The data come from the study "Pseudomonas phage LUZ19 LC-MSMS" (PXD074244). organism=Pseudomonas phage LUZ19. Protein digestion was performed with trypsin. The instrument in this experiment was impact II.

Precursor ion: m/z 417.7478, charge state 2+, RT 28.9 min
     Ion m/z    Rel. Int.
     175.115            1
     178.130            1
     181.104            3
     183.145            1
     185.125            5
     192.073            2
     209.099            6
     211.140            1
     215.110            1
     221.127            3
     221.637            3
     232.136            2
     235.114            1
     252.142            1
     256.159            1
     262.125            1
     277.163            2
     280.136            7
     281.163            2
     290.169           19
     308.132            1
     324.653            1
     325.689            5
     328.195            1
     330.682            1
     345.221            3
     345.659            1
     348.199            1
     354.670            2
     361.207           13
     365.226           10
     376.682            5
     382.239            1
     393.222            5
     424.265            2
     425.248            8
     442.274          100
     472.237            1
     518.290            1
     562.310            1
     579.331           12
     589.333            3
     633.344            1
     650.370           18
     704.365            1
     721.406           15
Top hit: IAAHPLGR
Chance of being right: 0.99
PTMs: none; Elemental formula: C37H63N13O9; Theoretical neutral mass: 833.4872 Da; Precursor mass error: -7.3 ppm; Bonds covered: 7 of 7; Source protein: Major capsid protein (gp32, A9J7B7); Position in protein: 252-259; Protein's organism: Pseudomonas phage; Neutral mass: 833.481 Da; Specificity: one end was not made by the enzyme; Order not fixed by the main ion series: none
Identified fragments:
175.115,y1+
185.125,b2+
215.110,y2-NH3+
232.136,y2+
280.136,AAH internal
290.169,y5++
325.689,y6++
328.195,y3-NH3+
345.221,y3+
348.199,HPL internal
361.207,y7++
365.226,a4+
393.222,b4+
424.265,y4-H2O+
425.248,y4-NH3+
442.274,y4+
562.310,y5-NH3+
579.331,y5+
633.344,y6-NH3+
650.370,y6+
721.406,y7+